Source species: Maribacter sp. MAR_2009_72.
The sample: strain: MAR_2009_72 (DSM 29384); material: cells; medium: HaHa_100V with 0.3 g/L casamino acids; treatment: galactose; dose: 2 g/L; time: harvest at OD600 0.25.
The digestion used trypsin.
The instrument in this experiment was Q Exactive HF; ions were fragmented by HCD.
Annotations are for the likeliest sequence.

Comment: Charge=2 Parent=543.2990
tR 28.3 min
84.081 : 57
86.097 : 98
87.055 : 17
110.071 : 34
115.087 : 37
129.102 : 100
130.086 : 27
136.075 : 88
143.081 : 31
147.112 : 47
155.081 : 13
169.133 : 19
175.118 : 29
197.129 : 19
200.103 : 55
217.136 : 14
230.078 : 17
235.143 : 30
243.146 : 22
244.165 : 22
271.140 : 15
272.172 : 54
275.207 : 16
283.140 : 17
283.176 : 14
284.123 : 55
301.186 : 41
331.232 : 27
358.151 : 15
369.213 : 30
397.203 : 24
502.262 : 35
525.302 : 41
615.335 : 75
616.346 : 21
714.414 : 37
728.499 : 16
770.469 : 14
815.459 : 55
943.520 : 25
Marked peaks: 175.12 = y1 +R; 272.17 = y2 +P; 502.26 = y4 +TE; 714.41 = y6 +VL; 815.46 = y7 +T; 943.52 = y9 +GA; 143.08 = b2 +AA; 200.10 = b3 +G; 271.14 = b4 +A; 115.09 = a2; 243.15 = a4; 86.10 = imm(L/I)
Possible peptides:
1. AAGATVLTEPR (confidence 0.99)
Mods: none
Neutral mass: 1084.583 Da